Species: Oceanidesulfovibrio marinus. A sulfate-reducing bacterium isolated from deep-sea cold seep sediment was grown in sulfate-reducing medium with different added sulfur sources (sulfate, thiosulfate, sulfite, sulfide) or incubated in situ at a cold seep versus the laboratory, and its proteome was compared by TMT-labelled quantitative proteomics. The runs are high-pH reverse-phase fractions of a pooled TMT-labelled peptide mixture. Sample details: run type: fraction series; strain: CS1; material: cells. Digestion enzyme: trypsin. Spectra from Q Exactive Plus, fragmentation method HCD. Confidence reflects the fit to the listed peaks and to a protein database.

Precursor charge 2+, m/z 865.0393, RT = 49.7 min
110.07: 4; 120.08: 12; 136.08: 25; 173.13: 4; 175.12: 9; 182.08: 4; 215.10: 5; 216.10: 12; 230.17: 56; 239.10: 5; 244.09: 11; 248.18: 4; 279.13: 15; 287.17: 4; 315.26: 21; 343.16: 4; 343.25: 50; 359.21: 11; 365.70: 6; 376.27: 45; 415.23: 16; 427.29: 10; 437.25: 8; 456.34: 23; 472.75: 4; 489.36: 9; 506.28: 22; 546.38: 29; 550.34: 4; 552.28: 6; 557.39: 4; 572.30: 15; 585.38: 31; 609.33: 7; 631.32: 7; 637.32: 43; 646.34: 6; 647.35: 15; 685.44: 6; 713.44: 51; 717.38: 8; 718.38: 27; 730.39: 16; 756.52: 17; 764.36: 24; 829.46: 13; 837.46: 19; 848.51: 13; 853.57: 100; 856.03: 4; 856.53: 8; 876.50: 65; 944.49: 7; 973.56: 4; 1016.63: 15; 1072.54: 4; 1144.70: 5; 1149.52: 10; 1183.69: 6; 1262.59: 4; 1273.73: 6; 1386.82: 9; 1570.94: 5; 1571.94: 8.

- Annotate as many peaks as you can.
  y6 = 853.57, b5 = 876.50, whole tag = 230.17, b4 = 713.44, b1 = 343.25, y1 = 376.27, b3 = 585.38, y3 = 546.38, Imm-Y = 136.08, b2 = 456.34, a1 = 315.26, y5 = 756.52, y7 = 1016.63, a5 = 848.51, y6^2 = 427.29, y10 = 1386.82, y2 = 489.36, precursor-17^2 = 856.53, a4 = 685.44, y9 = 1273.73, b8 = 1183.69, b6 = 973.56, a3 = 557.39, precursor-18^2 = 856.03

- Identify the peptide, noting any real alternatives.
  (+229.16)-ILEQYPPIGIK(+229.16)
Match probability: 99%
Alternatives: none

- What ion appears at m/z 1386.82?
  The ion observed at m/z 1386.82 is y10. It represents the last 10 residues (LEQYPPIGIK), charge 1+.

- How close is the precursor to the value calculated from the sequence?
  Calculation gives m/z 865.0368, hence an error of +2.8 ppm.

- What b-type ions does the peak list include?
  b1, b2, b3, b4, b5, b6 and b8.